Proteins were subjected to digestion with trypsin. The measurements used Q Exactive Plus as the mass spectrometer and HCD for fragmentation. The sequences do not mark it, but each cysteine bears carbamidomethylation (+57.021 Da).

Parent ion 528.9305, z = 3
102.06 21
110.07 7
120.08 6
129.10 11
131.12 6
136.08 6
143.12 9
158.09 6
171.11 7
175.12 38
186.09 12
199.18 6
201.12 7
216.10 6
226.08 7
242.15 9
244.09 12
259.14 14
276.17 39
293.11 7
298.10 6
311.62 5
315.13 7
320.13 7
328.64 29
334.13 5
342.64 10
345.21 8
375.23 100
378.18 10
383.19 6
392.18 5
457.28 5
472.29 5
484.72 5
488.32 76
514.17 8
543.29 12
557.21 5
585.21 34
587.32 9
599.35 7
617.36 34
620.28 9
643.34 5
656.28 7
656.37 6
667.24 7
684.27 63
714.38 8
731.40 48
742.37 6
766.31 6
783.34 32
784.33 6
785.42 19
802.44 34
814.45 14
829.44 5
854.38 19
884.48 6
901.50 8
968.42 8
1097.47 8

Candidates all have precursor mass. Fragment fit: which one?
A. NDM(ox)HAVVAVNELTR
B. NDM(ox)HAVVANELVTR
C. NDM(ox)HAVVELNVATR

NDM(ox)HAVVANELVTR, labeled B. Totals of matched b and y ions: 13 for A, 19 for B and 11 for C.

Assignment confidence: confident
Identified fragments:
imm. E: 102.06
imm. H: 110.07
int. AV-CO: 143.12
y1-NH3: 158.09
int. AV: 171.11
y1: 175.12
int. AN: 186.09
int. VT: 201.12
int. NE-CO: 216.10
int. NE-H2O: 226.08
int. NE: 244.09
y2-NH3: 259.14
y2: 276.17
b5 2+: 293.11
int. ANE: 315.13
b6-NH3 2+: 334.13
b6 2+: 342.64
y3: 375.23
b7 2+: 392.18
b9 2+: 484.72
y4: 488.32
b4: 514.17
a5: 557.21
b5: 585.21
y5-H2O: 599.35
y5: 617.36
b6-CH4SO: 620.28
a6: 656.28
b6: 684.27
y6-NH3: 714.38
y6: 731.40
b7-NH3: 766.31
b7: 783.34
y7-NH3: 785.42
y7: 802.44
b8: 854.38
y8-NH3: 884.48
y8: 901.50
b9: 968.42
b10: 1097.47